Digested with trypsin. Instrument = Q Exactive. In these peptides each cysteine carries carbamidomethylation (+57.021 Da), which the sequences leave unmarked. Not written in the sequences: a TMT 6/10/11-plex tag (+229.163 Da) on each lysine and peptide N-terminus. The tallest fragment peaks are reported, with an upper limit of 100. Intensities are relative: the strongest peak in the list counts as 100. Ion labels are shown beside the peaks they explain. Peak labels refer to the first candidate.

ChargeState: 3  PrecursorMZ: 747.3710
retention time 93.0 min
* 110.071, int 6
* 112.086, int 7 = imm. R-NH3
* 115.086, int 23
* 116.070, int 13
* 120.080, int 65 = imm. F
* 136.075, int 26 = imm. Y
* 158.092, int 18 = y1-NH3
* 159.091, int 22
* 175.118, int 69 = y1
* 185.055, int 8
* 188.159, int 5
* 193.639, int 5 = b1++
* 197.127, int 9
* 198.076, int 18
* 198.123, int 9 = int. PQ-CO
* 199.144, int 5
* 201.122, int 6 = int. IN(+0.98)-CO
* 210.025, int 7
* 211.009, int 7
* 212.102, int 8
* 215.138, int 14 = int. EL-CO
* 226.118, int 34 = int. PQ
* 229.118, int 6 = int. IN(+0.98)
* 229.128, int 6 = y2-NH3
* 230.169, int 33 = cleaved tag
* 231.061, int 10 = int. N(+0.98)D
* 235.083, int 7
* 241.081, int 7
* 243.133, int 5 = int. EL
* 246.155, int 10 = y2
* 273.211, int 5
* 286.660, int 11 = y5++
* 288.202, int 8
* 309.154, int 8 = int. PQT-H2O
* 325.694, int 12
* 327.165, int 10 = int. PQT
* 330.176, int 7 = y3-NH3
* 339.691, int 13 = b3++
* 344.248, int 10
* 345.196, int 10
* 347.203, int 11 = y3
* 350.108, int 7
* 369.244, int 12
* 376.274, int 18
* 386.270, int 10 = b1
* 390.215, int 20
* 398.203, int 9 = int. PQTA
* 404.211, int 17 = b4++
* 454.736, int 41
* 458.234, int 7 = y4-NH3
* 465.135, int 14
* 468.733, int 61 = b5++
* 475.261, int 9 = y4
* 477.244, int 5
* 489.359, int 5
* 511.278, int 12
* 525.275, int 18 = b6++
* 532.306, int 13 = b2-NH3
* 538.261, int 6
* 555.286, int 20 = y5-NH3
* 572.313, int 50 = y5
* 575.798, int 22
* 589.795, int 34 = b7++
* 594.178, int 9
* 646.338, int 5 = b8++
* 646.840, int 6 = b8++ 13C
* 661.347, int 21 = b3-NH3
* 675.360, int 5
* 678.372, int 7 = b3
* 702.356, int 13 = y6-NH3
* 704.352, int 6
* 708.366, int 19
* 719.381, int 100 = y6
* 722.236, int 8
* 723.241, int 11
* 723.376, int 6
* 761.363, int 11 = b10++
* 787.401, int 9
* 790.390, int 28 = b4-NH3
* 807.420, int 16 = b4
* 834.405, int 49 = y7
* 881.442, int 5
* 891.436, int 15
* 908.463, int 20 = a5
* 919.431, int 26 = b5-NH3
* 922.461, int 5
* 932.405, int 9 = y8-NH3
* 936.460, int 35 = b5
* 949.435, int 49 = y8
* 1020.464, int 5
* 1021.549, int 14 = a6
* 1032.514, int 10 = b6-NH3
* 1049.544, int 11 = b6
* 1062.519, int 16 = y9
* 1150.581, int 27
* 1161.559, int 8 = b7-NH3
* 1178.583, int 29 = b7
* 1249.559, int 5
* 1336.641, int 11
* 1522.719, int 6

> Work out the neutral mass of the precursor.
Evaluating 3 × (m/z − 1.00728) gives 2239.091 Da.

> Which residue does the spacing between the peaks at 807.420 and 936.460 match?
Gap 129.040: glutamate (E), residue mass 129.043.

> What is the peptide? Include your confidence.
RYEEELEIN(+0.98)DFPQTAR
Confidence in the match: 0.99